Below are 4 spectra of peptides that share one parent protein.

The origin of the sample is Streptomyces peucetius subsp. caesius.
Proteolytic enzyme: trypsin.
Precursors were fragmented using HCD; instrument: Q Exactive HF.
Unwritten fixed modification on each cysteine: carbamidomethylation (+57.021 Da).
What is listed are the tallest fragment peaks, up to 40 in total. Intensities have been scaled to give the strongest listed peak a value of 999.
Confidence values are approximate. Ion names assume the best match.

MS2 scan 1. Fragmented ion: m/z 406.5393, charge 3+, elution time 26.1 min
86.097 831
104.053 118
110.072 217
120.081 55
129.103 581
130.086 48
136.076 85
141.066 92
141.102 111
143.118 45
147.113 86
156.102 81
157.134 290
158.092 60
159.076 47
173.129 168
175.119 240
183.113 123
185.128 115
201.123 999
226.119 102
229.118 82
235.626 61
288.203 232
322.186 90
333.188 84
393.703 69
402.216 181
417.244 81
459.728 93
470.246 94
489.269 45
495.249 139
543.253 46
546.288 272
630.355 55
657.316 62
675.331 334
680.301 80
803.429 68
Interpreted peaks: 175.12 is y1+ +R | 288.20 is y2+ +L | 417.24 is y3+ +E | 546.29 is y4+ +E | 675.33 is y5+ +E | 803.43 is y6+ +K | 402.22 is y6++ | 459.73 is y7++ +D | 495.25 is y8++ +A | 229.12 is b2+ +DL | 158.09 is y1-NH3+ | 657.32 is y5-H2O+ | 393.70 is y6-NH3++ | 201.12 is a2+ | 157.13 is internal LA-CO | 185.13 is internal LA | 86.10 is imm L/I
Shortlist: {"DLADKEEELR": "99%"}

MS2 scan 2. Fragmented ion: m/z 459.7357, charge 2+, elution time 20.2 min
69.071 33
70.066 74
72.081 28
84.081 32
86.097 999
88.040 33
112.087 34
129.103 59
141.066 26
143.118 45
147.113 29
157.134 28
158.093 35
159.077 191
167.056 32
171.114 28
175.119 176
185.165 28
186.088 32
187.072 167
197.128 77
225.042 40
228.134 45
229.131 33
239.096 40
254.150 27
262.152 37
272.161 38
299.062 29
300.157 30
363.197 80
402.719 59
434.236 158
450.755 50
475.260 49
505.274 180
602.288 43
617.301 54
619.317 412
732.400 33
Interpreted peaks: 175.12 is y1+ +R | 262.15 is y2+ +S | 363.20 is y3+ +T | 434.24 is y4+ +A | 505.27 is y5+ +A | 619.32 is y6+ +N | 732.40 is y7+ +I | 187.07 is b2+ +DA | 300.16 is b3+ +I | 158.09 is y1-NH3+ | 602.29 is y6-NH3+ | 88.04 is a1+ | 159.08 is a2+ | 272.16 is a3+ | 186.09 is internal NA | 228.13 is internal IN | 86.10 is imm L/I | 112.09 is imm R-NH3
Shortlist: {"DAINAATSR": "99%"}

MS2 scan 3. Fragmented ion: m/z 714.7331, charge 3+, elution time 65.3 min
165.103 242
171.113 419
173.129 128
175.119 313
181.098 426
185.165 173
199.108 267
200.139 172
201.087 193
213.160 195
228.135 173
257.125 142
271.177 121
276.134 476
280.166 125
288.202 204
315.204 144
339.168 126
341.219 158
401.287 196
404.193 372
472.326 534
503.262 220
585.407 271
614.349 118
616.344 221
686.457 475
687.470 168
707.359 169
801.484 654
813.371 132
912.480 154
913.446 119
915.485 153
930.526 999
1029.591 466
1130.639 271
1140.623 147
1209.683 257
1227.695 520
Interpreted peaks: 175.12 is y1+ +R | 288.20 is y2+ +L | 401.29 is y3+ +I | 472.33 is y4+ +A | 585.41 is y5+ +I | 686.46 is y6+ +T | 801.48 is y7+ +D | 930.53 is y8+ +E | 1029.59 is y9+ +V | 1130.64 is y10+ +T | 1227.70 is y11+ +P | 614.35 is y11++ | 276.13 is b2+ +FQ | 404.19 is b3+ +Q | 503.26 is b4+ +V | 616.34 is b5+ +L | 915.49 is b8+ +VAE | 271.18 is y2-NH3+ | 1209.68 is y11-H2O+ | 171.11 is internal VA | 181.10 is internal PT-H2O | 185.17 is internal VL-CO | 199.11 is internal PT | 200.14 is internal QV-CO | 201.09 is internal AE | 213.16 is internal VL | 228.14 is internal QV | 257.13 is internal QQ | 341.22 is internal QVL
Shortlist: {"FQQVLVAEPTVEDTIAILR": "99%"}

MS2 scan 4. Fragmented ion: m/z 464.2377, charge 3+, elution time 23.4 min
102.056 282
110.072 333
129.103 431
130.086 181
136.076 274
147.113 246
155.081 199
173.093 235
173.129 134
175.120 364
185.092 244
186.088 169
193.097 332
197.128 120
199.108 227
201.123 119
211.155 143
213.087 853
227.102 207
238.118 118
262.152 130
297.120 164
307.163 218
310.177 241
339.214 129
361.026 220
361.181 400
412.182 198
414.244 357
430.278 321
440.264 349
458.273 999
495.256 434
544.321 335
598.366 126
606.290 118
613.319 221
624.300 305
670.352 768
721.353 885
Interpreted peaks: 147.11 is y1+ +K | 310.18 is y2+ +Y | 495.26 is y4+ +GQ | 624.30 is y5+ +E | 721.35 is y6+ +P | 361.18 is y6++ | 458.27 is b4+ | 670.35 is b6+ +PD | 129.10 is y1-H2O+ | 130.09 is y1-NH3+ | 606.29 is y5-H2O+ | 339.21 is b3-H2O+ | 440.26 is b4-H2O+ | 430.28 is a4+ | 173.13 is internal VT-CO | 185.09 is internal PD-CO | 186.09 is internal GQ | 199.11 is internal TP | 201.12 is internal VT | 213.09 is internal PD | 227.10 is internal PE | 412.18 is internal PEGQ | 102.06 is imm E | 136.08 is imm Y
Shortlist: {"RVTTPDPEGQYK": "99%"}

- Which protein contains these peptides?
  Chaperone protein ClpB (clpB, A0ABY6ILD4).

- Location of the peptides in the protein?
  DAINAATSR (11-19), RVTTPDPEGQYK (149-160), FQQVLVAEPTVEDTIAILR (335-353), DLADKEEELR (449-458).

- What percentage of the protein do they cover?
  50 of 863 residues, which is 6%.